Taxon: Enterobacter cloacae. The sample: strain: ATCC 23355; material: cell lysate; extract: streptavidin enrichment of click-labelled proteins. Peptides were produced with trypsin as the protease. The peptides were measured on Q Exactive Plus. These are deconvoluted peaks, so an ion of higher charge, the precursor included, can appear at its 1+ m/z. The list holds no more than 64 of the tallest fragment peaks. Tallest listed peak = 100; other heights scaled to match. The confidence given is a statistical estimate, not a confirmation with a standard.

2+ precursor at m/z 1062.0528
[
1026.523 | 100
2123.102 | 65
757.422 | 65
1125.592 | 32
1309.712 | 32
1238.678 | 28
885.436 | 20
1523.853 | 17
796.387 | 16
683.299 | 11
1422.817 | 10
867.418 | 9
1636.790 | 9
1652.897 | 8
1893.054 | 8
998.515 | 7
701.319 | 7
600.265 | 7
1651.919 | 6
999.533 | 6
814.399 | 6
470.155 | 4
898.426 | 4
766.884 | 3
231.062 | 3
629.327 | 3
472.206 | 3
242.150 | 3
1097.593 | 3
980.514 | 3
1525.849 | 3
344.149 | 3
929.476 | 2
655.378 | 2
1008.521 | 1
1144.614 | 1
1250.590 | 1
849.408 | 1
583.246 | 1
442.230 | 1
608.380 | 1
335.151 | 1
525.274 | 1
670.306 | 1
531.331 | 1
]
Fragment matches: 231.062: b2, 242.150: int. LQ, 344.149: b3, 472.206: b4, 531.331: y4, 583.246: b6-NH3, 600.265: b6, 683.299: b7-H2O, 701.319: b7, 757.422: y6, 796.387: b8-H2O, 814.399: b8, 867.418: b9-H2O, 885.436: b9, 929.476: y8, 980.514: b10-H2O, 998.515: b10, 1008.521: y9-H2O, 1026.523: y9, 1097.593: b11, 1125.592: y10, 1238.678: y11, 1309.712: y12, 1422.817: y13, 1523.853: y14, 1651.919: y16, 1893.054: y18, 2123.102: precursor
Possible identities:
1. N(deam)DLQGATLAIVPGDPERVEK (0.99)
Modified residues: deamidation on N1; Chemical formula: C91H151N25O33; Monoisotopic mass: 2122.0906 Da; Precursor error: +0.2 ppm; Intensity explained: 90%; Bonds covered: 12 of 19; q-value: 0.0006; Order not shown by the fragments: N1-D2, G5-A6, G13-D14, P15-E16, R17-K20